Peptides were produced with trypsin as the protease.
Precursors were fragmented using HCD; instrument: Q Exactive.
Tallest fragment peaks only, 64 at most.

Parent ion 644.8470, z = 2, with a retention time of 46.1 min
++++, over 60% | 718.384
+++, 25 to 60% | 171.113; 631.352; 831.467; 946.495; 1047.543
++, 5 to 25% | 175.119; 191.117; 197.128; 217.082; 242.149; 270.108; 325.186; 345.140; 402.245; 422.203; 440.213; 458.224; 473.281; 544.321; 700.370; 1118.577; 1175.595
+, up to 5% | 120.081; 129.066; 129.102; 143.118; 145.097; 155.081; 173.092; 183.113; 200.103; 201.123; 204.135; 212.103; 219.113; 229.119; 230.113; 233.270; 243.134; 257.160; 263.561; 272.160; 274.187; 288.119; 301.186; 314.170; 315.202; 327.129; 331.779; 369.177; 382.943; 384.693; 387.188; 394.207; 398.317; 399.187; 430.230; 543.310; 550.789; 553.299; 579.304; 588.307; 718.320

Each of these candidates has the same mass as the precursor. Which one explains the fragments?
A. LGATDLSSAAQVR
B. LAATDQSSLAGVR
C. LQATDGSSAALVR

Select A (LGATDLSSAAQVR). Matched b and y ions by option: 16 for A, 5 for B and 6 for C.

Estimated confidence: 0.99
Ion assignments: 718.38 is y7+ | 946.50 is y9+ | 831.47 is y8+ | 631.35 is y6+ | 171.11 is b2+ | 1047.54 is y10+ | 473.28 is y4+ | 544.32 is y5+ | 242.15 is b3+ | 1175.60 is y12+ | 175.12 is y1+ | 440.21 is b5-H2O+ | 458.22 is b5+ | 325.19 is b4-H2O+ | 270.11 is internal-ATD-H2O | 402.25 is y3+ | 345.14 is internal-GATD | 217.08 is internal-TD | 700.37 is y7-H2O+ | 1118.58 is y11+ | 274.19 is y2+ | 288.12 is internal-ATD | 183.11 is internal-LS-H2O | 230.11 is internal-GAT | 173.09 is internal-AT | 553.30 is b6-H2O+ | 155.08 is internal-AT-H2O | 201.12 is internal-LS | 212.10 is internal-GAT-H2O | 430.23 is a5+ | 550.79 is y11-H2O++ | 143.12 is a2+ | 579.30 is y12-H2O++ | 588.31 is y12++ | 200.10 is internal-AQ | 229.12 is internal-DL | 257.16 is y2-NH3+ | 129.07 is internal-GA | 145.10 is internal-AT-CO